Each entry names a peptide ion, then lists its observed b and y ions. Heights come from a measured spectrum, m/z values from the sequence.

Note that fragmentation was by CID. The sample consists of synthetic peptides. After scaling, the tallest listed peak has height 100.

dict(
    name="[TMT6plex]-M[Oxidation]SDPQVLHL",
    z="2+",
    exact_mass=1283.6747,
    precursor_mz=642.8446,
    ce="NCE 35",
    ions={269.161: (25, "y2"), 377.206: (1, "b1"), 382.245: (11, "y3"), 481.313: (4, "y4"), 577.297: (90, "b8²⁺"), 579.265: (100, "b3"), 706.425: (95, "y6"), 804.376: (14, "b5"), 903.444: (26, "b6"), 1016.528: (65, "b7")}
)

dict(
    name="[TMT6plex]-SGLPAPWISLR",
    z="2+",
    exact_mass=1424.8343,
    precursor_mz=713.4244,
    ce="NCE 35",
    ions={317.202: (7, "b1"), 374.224: (25, "b2"), 375.235: (5, "y3"), 487.308: (54, "b3"), 488.319: (9, "y4"), 526.816: (1, "y9²⁺"), 584.361: (3, "b4"), 655.398: (32, "b5"), 674.398: (1, "y5"), 771.451: (12, "y6"), 842.488: (3, "y7"), 938.530: (11, "b7"), 939.541: (100, "y8"), 1051.614: (10, "b8"), 1052.625: (8, "y9"), 1109.647: (11, "y10"), 1138.646: (5, "b9"), 1251.730: (6, "b10")}
)

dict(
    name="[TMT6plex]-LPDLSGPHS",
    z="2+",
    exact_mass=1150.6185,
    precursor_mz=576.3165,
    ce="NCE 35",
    ions={199.095: (2, "y4²⁺"), 243.109: (5, "y2"), 299.153: (1, "y6²⁺"), 340.162: (13, "y3"), 343.254: (19, "b1"), 356.667: (4, "y7²⁺"), 397.183: (14, "y4"), 405.193: (4, "y8²⁺"), 440.307: (8, "b2"), 484.215: (11, "y5"), 523.795: (100, "b8²⁺"), 555.334: (94, "b3"), 597.299: (42, "y6"), 668.418: (18, "b4"), 712.326: (2, "y7"), 755.450: (20, "b5"), 809.379: (25, "y8"), 812.472: (42, "b6"), 909.524: (6, "b7")}
)

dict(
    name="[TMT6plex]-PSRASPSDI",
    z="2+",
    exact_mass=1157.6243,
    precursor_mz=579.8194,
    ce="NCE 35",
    ions={364.716: (3, "b5²⁺"), 413.243: (1, "b6²⁺"), 431.214: (4, "y4"), 456.759: (2, "b7²⁺"), 514.272: (100, "b8²⁺"), 518.246: (1, "y5"), 570.356: (8, "b3"), 728.425: (2, "b5")}
)

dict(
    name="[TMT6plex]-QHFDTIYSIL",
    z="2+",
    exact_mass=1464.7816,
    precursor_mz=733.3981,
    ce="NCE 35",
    ions={429.719: (10, "b5²⁺"), 486.261: (41, "b6²⁺"), 495.281: (10, "y4"), 567.793: (83, "b7²⁺"), 611.309: (100, "b8²⁺"), 642.356: (3, "b3"), 667.851: (72, "b9²⁺"), 757.383: (3, "b4"), 858.431: (3, "b5"), 971.515: (31, "b6"), 1134.578: (14, "b7")}
)

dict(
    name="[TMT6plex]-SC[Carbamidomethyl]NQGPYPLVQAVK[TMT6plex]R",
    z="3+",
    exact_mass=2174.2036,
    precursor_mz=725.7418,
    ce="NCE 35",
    ions={316.226: (2, "y3²⁺"), 317.202: (9, "b1"), 351.745: (7, "y4²⁺"), 415.774: (7, "y5²⁺"), 465.308: (9, "y6²⁺"), 477.233: (16, "b2"), 521.850: (2, "y7²⁺"), 532.377: (12, "y2"), 570.377: (100, "y8²⁺"), 591.276: (37, "b3"), 631.445: (16, "y3"), 651.908: (14, "y9²⁺"), 700.435: (37, "y10²⁺"), 702.482: (42, "y4"), 719.334: (44, "b4"), 728.945: (7, "y11²⁺"), 776.356: (70, "b5"), 792.975: (16, "y12²⁺"), 830.541: (35, "y5"), 849.996: (23, "y13²⁺"), 873.409: (5, "b6"), 929.609: (49, "y6"), 1001.053: (65, "b14²⁺"), 1036.472: (77, "b7"), 1042.693: (7, "y7"), 1139.746: (53, "y8"), 1246.609: (12, "b9"), 1302.810: (7, "y9"), 1345.677: (7, "b10"), 1399.862: (5, "y10"), 1456.884: (5, "y11"), 1544.773: (2, "b12"), 1643.841: (2, "b13")}
)

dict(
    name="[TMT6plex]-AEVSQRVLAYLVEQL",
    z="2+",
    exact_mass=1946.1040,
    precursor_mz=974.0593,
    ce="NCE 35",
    ions={301.207: (2, "b1"), 430.250: (8, "b2"), 488.271: (1, "y4"), 500.293: (2, "b7²⁺"), 529.318: (5, "b3"), 556.835: (4, "b8²⁺"), 592.353: (12, "b9²⁺"), 601.356: (2, "y5"), 616.350: (3, "b4"), 666.388: (1, "y11²⁺"), 673.885: (46, "b10²⁺"), 730.427: (72, "b11²⁺"), 744.409: (2, "b5"), 764.419: (2, "y6"), 779.961: (68, "b12²⁺"), 835.456: (4, "y7"), 844.483: (100, "b13²⁺"), 900.510: (9, "b6"), 908.512: (50, "b14²⁺"), 999.578: (4, "b7"), 1112.662: (14, "b8"), 1183.700: (18, "b9"), 1203.710: (2, "y10"), 1331.768: (2, "y11"), 1346.763: (18, "b10"), 1418.800: (6, "y12"), 1459.847: (13, "b11"), 1517.869: (5, "y13"), 1558.915: (14, "b12"), 1646.911: (3, "y14"), 1687.958: (8, "b13")}
)

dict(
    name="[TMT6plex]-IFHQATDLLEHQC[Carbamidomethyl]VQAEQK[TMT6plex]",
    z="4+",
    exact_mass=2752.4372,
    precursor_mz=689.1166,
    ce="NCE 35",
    ions={252.671: (2, "y2²⁺"), 314.194: (3, "b3²⁺"), 317.192: (2, "y3²⁺"), 343.254: (3, "b1"), 352.711: (2, "y4²⁺"), 376.276: (38, "y1"), 378.224: (17, "b4²⁺"), 413.742: (11, "b5²⁺"), 416.740: (3, "y5²⁺"), 464.266: (6, "b6²⁺"), 466.274: (1, "y6²⁺"), 490.323: (12, "b2"), 504.334: (55, "y2"), 512.279: (5, "b11³⁺"), 521.780: (18, "b7²⁺"), 533.610: (1, "y11³⁺"), 546.289: (2, "y7²⁺"), 554.965: (17, "b12³⁺"), 571.305: (2, "y12³⁺"), 578.322: (45, "b8²⁺"), 608.308: (63, "b13³⁺"), 610.319: (2, "y8²⁺"), 627.382: (23, "b3"), 633.377: (44, "y3"), 634.864: (17, "b9²⁺"), 641.331: (35, "b14³⁺"), 643.330: (3, "y14³⁺"), 667.009: (3, "y15³⁺"), 699.385: (13, "b10²⁺"), 704.414: (49, "y4"), 707.696: (100, "b16³⁺"), 709.695: (1, "y16³⁺"), 743.370: (6, "y10²⁺"), 750.711: (69, "b17³⁺"), 755.440: (13, "b4"), 767.914: (8, "b11²⁺"), 793.397: (24, "b18³⁺"), 799.912: (7, "y11²⁺"), 804.404: (1, "y18³⁺"), 826.477: (2, "b5"), 831.944: (8, "b12²⁺"), 832.473: (26, "y5"), 856.454: (12, "y12²⁺"), 911.959: (33, "b13²⁺"), 913.967: (10, "y13²⁺"), 931.541: (3, "y6"), 961.493: (77, "b14²⁺"), 964.491: (25, "y14²⁺"), 1000.009: (18, "y15²⁺"), 1025.522: (45, "b15²⁺"), 1042.552: (2, "b7"), 1061.041: (23, "b16²⁺"), 1091.572: (3, "y7"), 1125.562: (13, "b17²⁺"), 1219.630: (2, "y8"), 1397.763: (2, "b10")}
)

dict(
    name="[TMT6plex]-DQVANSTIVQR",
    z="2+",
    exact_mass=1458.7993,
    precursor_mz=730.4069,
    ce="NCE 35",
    ions={303.178: (6, "y2"), 345.197: (55, "b1"), 402.246: (11, "y3"), 473.256: (59, "b2"), 515.330: (9, "y4"), 558.312: (1, "y10²⁺"), 572.324: (54, "b3"), 616.378: (12, "y5"), 643.361: (42, "b4"), 703.410: (100, "y6"), 757.404: (32, "b5"), 817.453: (35, "y7"), 844.436: (15, "b6"), 888.490: (82, "y8"), 945.484: (35, "b7"), 987.558: (41, "y9"), 1058.568: (37, "b8"), 1115.617: (59, "y10"), 1157.636: (35, "b9"), 1285.695: (28, "b10")}
)

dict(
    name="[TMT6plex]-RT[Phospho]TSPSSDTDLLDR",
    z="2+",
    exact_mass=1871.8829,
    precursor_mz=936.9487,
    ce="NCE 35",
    ions={290.146: (1, "y2"), 386.271: (13, "b1"), 403.230: (2, "y3"), 513.745: (1, "b7²⁺"), 516.314: (95, "y4"), 567.285: (1, "b2"), 571.258: (3, "b8²⁺"), 631.341: (7, "y5"), 668.333: (4, "b3"), 679.295: (3, "b10²⁺"), 732.389: (100, "y6"), 735.837: (3, "b11²⁺"), 755.365: (14, "b4"), 792.379: (4, "b12²⁺"), 847.416: (7, "y7"), 849.893: (13, "b13²⁺"), 852.418: (9, "b5"), 1021.480: (4, "y9"), 1026.482: (3, "b7"), 1118.532: (52, "y10"), 1141.509: (67, "b8"), 1205.564: (20, "y11"), 1242.557: (5, "b9"), 1306.612: (19, "y12"), 1357.583: (58, "b10"), 1470.667: (4, "b11"), 1487.626: (5, "y13"), 1583.752: (7, "b12"), 1698.778: (52, "b13")}
)

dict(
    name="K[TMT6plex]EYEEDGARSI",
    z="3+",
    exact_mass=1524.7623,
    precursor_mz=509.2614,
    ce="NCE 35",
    ions={219.134: (17, "y2"), 309.664: (3, "y6²⁺"), 325.689: (4, "b3²⁺"), 374.185: (15, "y7²⁺"), 375.235: (17, "y3"), 390.210: (35, "b4²⁺"), 438.707: (7, "y8²⁺"), 446.272: (13, "y4"), 454.732: (67, "b5²⁺"), 487.308: (38, "b2"), 520.238: (11, "y9²⁺"), 540.756: (16, "b7²⁺"), 576.275: (27, "b8²⁺"), 618.321: (33, "y6"), 650.371: (16, "b3"), 654.325: (100, "b9²⁺"), 697.841: (42, "b10²⁺"), 747.363: (18, "y7"), 779.414: (15, "b4"), 876.406: (2, "y8")}
)